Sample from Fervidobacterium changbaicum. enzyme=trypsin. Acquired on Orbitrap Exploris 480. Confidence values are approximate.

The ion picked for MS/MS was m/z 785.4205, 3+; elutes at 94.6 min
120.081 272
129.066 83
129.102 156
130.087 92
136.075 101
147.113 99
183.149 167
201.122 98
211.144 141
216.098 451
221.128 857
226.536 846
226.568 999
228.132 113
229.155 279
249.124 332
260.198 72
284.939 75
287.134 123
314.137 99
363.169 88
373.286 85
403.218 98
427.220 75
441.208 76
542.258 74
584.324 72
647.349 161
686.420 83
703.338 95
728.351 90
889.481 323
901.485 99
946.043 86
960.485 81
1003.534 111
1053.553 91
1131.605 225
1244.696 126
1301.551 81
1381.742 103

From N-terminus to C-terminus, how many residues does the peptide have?
21 amino acid residues.

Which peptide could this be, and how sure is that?
- TFTNLPIDAHLMVTNPTDLIK (very high)

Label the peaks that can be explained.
{"147.113": "y1", "260.198": "y2", "373.286": "y3", "686.420": "y6", "901.485": "y8", "1131.605": "y10", "1244.696": "y11", "1381.742": "y12", "889.481": "y16 2+", "1053.553": "y19 2+", "249.124": "b2", "129.102": "y1-H2O", "130.087": "y1-NH3", "221.128": "a2", "314.137": "PTD internal", "363.169": "FTN internal", "427.220": "PTDL internal", "647.349": "PIDAHL internal", "120.081": "immonium F"}

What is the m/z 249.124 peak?
The annotation at m/z 249.124 is b2, which stands for the first 2 residues (TF), charge 1+.